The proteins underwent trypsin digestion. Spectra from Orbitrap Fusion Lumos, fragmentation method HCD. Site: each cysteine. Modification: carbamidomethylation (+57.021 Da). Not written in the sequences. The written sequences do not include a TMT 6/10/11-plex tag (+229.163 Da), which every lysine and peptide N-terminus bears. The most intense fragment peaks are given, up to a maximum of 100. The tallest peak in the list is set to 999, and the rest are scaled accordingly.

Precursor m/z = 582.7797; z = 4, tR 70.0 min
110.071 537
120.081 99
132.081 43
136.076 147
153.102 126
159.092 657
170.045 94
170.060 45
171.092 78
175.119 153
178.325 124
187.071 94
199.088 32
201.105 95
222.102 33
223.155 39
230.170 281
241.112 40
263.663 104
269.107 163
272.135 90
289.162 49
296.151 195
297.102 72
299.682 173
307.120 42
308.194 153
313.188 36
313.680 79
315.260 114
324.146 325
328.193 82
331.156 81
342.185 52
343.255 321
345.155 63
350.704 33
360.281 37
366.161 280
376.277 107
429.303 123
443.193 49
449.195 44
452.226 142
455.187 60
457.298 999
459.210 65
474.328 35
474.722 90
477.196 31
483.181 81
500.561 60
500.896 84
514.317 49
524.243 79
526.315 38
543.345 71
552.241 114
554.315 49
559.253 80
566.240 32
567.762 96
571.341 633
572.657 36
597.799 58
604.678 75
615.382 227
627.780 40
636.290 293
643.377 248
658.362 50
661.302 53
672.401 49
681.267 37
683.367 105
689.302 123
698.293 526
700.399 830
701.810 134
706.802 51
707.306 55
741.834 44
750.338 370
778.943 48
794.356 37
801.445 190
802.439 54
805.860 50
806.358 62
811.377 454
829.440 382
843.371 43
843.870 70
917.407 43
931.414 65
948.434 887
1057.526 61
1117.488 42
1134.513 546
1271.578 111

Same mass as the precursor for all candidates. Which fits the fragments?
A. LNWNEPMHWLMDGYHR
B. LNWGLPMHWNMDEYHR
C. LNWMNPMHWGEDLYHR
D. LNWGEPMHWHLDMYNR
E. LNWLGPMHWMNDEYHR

Option D.

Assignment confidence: 99%
Assignments:
immonium H 110.071
immonium Y 136.076
immonium W 159.092
y1+ 175.119
int(GE) 187.071
tag ion 230.170
int(MH-CO) 241.112
int(MH) 269.107
y2-NH3+ 272.135
y2+ 289.162
int(HW-CO) 296.151
a1+ 315.260
int(HW) 324.146
b1+ 343.255
int(PMH) 366.161
a2+ 429.303
y3+ 452.226
int(MHW) 455.187
b2+ 457.298
y7++ 474.722
y11+++ 500.561
y11+++ 13C 500.896
int(PMHW) 552.241
y8-NH3++ 559.253
y4-NH3+ 566.240
y8++ 567.762
b8++ 597.799
a3+ 615.382
y9-NH3++ 627.780
y9++ 636.290
b3+ 643.377
a4+ 672.401
y5-NH3+ 681.267
b4-NH3+ 683.367
int(PMHWH) 689.302
y5+ 698.293
b4+ 700.399
y10++ 701.810
y11++ 750.338
y6-NH3+ 794.356
a5+ 801.445
y12-H2O++ 805.860
y12-H2O++ 13C 806.358
y6+ 811.377
b5+ 829.440
y13++ 843.371
y13++ 13C 843.870
y7-NH3+ 931.414
y7+ 948.434
b7+ 1057.526
y8-NH3+ 1117.488
y8+ 1134.513
y9+ 1271.578